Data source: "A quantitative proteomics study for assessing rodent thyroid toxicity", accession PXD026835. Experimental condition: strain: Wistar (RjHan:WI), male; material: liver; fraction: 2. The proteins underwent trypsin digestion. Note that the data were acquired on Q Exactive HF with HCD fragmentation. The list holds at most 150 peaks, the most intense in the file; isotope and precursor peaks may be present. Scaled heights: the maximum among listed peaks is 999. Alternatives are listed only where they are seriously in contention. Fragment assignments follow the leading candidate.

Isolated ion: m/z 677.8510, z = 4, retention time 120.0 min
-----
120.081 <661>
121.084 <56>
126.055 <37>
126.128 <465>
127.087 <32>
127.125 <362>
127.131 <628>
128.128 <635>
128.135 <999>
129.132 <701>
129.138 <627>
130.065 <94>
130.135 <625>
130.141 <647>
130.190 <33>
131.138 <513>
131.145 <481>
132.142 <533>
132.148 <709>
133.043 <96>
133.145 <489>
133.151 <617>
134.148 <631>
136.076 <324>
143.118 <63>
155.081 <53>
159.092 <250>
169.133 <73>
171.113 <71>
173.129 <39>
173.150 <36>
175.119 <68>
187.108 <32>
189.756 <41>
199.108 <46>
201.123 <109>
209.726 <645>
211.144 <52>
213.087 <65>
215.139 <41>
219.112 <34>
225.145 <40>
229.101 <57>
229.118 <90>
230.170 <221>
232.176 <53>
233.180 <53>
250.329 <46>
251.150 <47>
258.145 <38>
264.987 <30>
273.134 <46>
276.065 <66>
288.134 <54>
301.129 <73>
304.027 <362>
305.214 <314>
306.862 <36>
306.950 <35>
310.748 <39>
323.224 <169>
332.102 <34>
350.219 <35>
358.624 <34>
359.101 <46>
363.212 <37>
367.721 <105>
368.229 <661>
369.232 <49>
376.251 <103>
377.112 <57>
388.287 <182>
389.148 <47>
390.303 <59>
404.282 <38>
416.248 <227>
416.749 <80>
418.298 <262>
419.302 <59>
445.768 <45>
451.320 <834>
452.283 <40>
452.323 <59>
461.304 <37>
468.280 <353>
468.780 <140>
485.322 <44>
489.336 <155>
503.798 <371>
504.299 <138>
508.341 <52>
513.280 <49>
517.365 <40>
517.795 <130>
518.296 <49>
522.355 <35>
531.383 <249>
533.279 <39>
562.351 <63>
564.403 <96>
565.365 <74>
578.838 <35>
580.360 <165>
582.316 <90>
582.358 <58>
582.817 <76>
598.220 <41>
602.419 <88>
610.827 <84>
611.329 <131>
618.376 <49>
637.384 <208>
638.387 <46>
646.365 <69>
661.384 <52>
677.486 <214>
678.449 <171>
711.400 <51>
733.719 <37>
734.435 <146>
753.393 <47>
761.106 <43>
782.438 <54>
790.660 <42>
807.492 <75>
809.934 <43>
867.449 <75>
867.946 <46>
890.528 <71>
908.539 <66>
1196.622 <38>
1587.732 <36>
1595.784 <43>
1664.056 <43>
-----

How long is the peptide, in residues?
The peptide has 17 residues.

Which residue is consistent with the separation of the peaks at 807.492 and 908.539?
The separation is 101.047, consistent with threonine (T) at residue mass 101.048.

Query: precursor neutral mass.
It is 2707.375 Da, since (m/z − 1.00728) × 4 gives that value.

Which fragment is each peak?
tag reporter 128.135; y1 451.320; tag reporter 132.148; tag reporter 129.132; imm(F) 120.081; tag reporter 130.141; tag reporter 128.128; tag reporter 134.148; tag reporter 127.131; tag reporter 129.138; tag reporter 130.135; tag reporter 133.151; tag reporter 132.142; tag reporter 131.138; tag reporter 133.145; tag reporter 131.145; tag reporter 126.128; tag reporter 127.125; intact tag 305.214; b1 418.298; imm(W) 159.092; b2 531.383; y2 580.360; imm(C(cam)) 133.043; b4 807.492; b5-H2O 890.528; b5 908.539; y2-H2O 562.351; y1 13C 452.323; b1 13C 419.302; a1 390.303; C(cam)DT internal 377.112; imm(F) 13C 121.084; y4 782.438; y3 711.400; DIC(cam) internal 389.148; C(cam)DT-H2O internal 359.101

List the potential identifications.
(tmtpro)-LLFETVDIC(cam)DTWEAMEK(tmtpro)
Chance of being right: 99%

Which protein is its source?
3-alpha-hydroxysteroid dehydrogenase (Akr1c9, P23457), residues 137 to 153.

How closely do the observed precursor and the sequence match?
The calculated m/z equals 677.8506; accordingly, the error equals +0.5 ppm.

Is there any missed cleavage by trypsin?
None.

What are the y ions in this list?
y1, y2, y3 and y4.